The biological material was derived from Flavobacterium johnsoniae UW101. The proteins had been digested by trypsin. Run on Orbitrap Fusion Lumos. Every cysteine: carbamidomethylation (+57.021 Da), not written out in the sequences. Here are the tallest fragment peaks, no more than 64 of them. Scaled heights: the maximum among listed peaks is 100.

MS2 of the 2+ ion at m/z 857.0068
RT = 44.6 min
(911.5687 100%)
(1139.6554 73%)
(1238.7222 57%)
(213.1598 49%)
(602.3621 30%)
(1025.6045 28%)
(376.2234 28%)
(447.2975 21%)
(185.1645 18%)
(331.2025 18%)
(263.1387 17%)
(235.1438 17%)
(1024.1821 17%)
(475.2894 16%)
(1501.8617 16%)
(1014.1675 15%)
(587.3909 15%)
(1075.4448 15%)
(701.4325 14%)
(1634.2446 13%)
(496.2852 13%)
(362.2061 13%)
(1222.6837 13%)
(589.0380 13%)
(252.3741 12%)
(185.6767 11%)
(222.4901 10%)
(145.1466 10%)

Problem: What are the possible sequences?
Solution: IVYVVNNPLVSLNLR
ID confidence: 99%

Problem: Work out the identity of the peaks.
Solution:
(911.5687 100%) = y8
(1139.6554 73%) = y10
(1238.7222 57%) = y11
(213.1598 49%) = b2
(602.3621 30%) = y5
(1025.6045 28%) = y9
(376.2234 28%) = b3
(447.2975 21%) = a4
(185.1645 18%) = a2
(331.2025 18%) = ?
(263.1387 17%) = internal VY
(235.1438 17%) = internal VY-CO
(1024.1821 17%) = ?
(475.2894 16%) = b4
(1501.8617 16%) = ?
(1014.1675 15%) = ?
(587.3909 15%) = ?
(1075.4448 15%) = ?
(701.4325 14%) = y6
(1634.2446 13%) = ?
(496.2852 13%) = ?
(362.2061 13%) = internal VYV
(1222.6837 13%) = ?
(589.0380 13%) = ?
(252.3741 12%) = ?
(185.6767 11%) = ?
(222.4901 10%) = ?
(145.1466 10%) = ?